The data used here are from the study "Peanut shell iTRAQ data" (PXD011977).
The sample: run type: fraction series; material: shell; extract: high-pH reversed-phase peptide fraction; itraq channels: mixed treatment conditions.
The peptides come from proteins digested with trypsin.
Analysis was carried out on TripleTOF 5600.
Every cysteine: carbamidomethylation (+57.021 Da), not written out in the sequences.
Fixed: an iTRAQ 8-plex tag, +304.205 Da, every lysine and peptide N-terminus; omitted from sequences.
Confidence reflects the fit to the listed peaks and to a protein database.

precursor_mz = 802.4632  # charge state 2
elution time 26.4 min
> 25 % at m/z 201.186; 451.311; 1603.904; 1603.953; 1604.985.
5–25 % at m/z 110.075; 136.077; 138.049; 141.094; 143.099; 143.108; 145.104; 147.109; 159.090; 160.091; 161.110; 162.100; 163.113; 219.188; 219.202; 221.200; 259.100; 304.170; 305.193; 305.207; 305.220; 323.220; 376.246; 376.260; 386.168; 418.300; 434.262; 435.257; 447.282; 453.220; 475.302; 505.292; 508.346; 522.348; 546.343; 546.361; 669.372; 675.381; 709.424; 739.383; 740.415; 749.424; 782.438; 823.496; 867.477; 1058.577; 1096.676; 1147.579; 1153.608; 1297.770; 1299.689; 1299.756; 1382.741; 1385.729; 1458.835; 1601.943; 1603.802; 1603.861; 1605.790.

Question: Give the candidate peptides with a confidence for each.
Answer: AAVYLEMAK
Certainty: firm, 99%
Lower-ranked matches: -

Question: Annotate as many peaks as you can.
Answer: 451.311 = y1; 376.246 = b1; 546.361 = b3; 447.282 = b2; 1058.577 = y6; 522.348 = y2; 136.077 = imm. Y; 709.424 = b4; 1153.608 = b8; 782.438 = y4